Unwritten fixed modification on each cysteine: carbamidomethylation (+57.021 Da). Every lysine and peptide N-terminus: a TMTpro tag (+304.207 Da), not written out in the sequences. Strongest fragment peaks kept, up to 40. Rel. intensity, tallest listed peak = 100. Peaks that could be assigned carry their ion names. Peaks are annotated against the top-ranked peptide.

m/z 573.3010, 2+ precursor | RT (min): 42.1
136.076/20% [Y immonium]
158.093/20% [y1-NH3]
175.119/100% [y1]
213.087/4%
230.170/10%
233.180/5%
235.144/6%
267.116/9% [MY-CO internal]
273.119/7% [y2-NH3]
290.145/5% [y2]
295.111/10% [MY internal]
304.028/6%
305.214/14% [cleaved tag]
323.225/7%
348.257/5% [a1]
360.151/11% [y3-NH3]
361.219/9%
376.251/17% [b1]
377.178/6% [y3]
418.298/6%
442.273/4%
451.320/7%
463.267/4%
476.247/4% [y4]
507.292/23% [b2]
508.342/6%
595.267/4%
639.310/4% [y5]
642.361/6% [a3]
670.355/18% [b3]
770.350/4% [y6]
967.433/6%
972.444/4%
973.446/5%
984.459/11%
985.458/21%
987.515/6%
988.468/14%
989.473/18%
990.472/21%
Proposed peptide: AMYVSDR
Confidence in the match: very high, 99%
PTMs: only the fixed ones
Calculated monoisotopic mass: 1144.5871 Da
Mass error: +0.3 ppm
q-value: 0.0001
From protein: 10-formyltetrahydrofolate dehydrogenase (Aldh1l2, A0A8I5ZRH3)
Organism: Rattus norvegicus

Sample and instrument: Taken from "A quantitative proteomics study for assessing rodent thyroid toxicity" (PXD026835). organism=Rattus norvegicus. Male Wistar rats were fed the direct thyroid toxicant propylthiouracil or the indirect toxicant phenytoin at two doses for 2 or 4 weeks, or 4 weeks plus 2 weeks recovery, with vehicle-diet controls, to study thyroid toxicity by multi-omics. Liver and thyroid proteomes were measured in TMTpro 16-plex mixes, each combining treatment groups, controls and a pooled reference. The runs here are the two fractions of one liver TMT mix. The sample: strain: Wistar (RjHan:WI), male; material: liver; fraction: 2. Proteins were cut into peptides with trypsin. The instrument was Q Exactive HF, and the fragmentation method was HCD.